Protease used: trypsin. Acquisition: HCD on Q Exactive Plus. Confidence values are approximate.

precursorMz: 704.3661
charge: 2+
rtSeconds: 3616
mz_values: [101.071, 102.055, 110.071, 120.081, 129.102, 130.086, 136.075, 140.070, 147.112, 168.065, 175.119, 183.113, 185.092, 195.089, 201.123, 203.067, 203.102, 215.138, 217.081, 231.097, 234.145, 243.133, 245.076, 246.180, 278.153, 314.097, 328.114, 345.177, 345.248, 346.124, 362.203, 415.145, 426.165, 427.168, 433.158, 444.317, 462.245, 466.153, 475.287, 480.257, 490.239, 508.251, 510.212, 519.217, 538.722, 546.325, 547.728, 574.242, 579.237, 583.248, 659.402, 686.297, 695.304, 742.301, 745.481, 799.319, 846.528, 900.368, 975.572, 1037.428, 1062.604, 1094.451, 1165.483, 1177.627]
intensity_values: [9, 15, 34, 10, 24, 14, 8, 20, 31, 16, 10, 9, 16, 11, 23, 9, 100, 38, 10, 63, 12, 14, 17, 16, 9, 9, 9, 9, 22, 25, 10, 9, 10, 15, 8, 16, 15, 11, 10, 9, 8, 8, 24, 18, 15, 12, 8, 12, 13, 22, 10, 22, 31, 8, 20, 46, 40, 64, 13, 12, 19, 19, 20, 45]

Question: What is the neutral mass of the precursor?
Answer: 1406.718 Da [(m/z − 1.00728) × 2].

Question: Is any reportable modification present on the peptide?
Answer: No reportable modification.

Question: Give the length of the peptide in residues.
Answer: A total of 13 residues.

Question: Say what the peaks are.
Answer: 102.06 = immonium E, 129.10 = y1-H2O, 130.09 = y1-NH3, 147.11 = y1, 203.10 = a2, 231.10 = b2, 246.18 = y2, 328.11 = b3-H2O, 345.25 = y3, 346.12 = b3, 415.15 = b4-H2O, 433.16 = b4, 444.32 = y4, 745.48 = y7, 846.53 = y8, 975.57 = y9, 1062.60 = y10, 1177.63 = y11

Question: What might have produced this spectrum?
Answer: TEDSETSTLVVVK
Posterior probability: 99%

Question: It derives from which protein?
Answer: Prolyl endopeptidase-like (Prepl, Q8C167), residues 174 to 186.

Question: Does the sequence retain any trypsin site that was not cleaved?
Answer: Zero.

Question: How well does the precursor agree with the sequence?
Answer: Calc. m/z 704.3643, error +2.5 ppm.